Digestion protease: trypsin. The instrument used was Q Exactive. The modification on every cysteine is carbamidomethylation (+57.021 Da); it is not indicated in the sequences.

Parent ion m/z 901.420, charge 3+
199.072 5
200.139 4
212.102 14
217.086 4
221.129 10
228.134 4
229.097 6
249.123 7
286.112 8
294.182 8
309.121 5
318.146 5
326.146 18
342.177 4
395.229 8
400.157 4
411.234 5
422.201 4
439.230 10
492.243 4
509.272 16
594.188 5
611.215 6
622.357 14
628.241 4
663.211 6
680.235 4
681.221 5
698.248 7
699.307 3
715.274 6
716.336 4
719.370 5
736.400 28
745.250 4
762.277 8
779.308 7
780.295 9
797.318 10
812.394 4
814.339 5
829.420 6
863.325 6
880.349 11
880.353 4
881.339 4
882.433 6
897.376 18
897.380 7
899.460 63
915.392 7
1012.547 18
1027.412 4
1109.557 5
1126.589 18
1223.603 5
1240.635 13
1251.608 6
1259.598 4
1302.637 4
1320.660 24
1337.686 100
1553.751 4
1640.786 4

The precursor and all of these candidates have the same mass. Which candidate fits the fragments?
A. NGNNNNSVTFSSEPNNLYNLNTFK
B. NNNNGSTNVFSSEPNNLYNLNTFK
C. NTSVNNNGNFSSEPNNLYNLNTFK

(A)
Count the b and y ions that match: 18 for A, 14 for B and 13 for C.

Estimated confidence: confident
Peak assignments: 200.139 [internal-NL-CO], 212.102 [internal-PN], 221.129 [internal-TF-CO], 228.134 [internal-NL], 249.123 [internal-TF], 286.112 [b3], 294.182 [y2], 326.146 [internal-PNN], 342.177 [internal-NNL], 395.229 [y3], 400.157 [b4], 439.230 [internal-PNNL], 492.243 [y4-NH3], 509.272 [y4], 611.215 [b6-NH3], 622.357 [y5], 628.241 [b6], 698.248 [b7-NH3], 715.274 [b7], 716.336 [internal-PNNLYN], 719.370 [y6-NH3], 736.400 [y6], 797.318 [b8-NH3], 812.394 [y14-NH3++], 814.339 [b8], 882.433 [y7-NH3], 897.380 [b9-H2O], 899.460 [y7], 915.392 [b9], 1012.547 [y8], 1109.557 [y9-NH3], 1126.589 [y9], 1223.603 [y10-NH3], 1240.635 [y10], 1320.660 [y11-NH3], 1337.686 [y11], 1553.751 [y13], 1640.786 [y14]